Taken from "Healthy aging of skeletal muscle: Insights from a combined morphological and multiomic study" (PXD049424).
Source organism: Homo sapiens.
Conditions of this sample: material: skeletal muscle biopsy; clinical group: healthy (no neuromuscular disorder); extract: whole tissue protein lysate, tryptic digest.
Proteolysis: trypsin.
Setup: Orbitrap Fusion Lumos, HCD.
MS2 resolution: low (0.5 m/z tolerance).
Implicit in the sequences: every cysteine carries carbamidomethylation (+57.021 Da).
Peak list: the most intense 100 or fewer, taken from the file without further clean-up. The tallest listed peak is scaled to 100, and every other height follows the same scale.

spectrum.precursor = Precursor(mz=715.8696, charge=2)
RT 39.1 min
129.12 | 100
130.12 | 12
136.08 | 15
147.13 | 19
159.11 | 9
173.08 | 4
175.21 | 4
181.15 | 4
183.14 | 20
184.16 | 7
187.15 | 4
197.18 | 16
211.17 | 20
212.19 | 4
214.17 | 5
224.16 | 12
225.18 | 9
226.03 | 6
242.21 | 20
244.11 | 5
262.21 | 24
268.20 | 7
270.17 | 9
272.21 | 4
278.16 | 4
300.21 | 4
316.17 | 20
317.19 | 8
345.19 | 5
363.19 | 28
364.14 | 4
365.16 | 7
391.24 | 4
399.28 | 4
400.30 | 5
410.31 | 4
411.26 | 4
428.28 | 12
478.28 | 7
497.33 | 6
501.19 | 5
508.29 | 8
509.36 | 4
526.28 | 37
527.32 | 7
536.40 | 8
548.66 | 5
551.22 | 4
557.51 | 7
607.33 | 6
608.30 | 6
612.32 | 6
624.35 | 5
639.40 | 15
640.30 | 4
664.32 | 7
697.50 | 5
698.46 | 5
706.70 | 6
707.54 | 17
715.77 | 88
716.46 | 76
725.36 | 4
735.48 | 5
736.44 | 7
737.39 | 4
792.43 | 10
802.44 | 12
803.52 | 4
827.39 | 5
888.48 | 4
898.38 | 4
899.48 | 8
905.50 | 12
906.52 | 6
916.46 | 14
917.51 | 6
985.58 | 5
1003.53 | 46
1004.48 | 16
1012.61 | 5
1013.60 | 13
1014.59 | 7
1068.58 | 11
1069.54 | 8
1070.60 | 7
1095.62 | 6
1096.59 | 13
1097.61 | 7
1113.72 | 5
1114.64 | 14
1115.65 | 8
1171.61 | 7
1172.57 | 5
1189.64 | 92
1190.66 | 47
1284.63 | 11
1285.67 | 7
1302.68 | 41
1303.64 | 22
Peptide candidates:
#1 KLWSNYLYTDK [99%]
Formula: C68H99N15O19
Error: +0.3 ppm
Organism: Homo sapiens
Precursor neutral mass: 1429.725 Da
Peaks accounted for:
m/z 147.13: y1
m/z 262.21: y2
m/z 363.19: y3
m/z 526.28: y4
m/z 639.40: y5
m/z 802.44: y6
m/z 916.46: y7
m/z 1003.53: y8
m/z 1189.64: y9
m/z 1302.68: y10
m/z 242.21: b2
m/z 428.28: b3
m/z 792.43: b6
m/z 905.50: b7
m/z 1068.58: b8
m/z 1284.63: b10
m/z 129.12: y1-H2O
m/z 244.11: y2-H2O
m/z 345.19: y3-H2O
m/z 508.29: y4-H2O
m/z 898.38: y7-H2O
m/z 899.48: y7-NH3
m/z 985.58: y8-H2O
m/z 1171.61: y9-H2O
m/z 224.16: b2-H2O
m/z 410.31: b3-H2O
m/z 497.33: b4-H2O
m/z 612.32: b5-NH3
m/z 888.48: b7-NH3
m/z 214.17: a2
m/z 400.30: a3
m/z 136.08: immonium Y
m/z 159.11: immonium W
m/z 364.14: y3 isotope
m/z 509.36: y4-H2O isotope
m/z 527.32: y4 isotope
m/z 640.30: y5 isotope
m/z 803.52: y6 isotope
m/z 906.52: b7 isotope
m/z 917.51: y7 isotope
m/z 1004.48: y8 isotope
m/z 1069.54: b8 isotope
m/z 1190.66: y9 isotope
m/z 1303.64: y10 isotope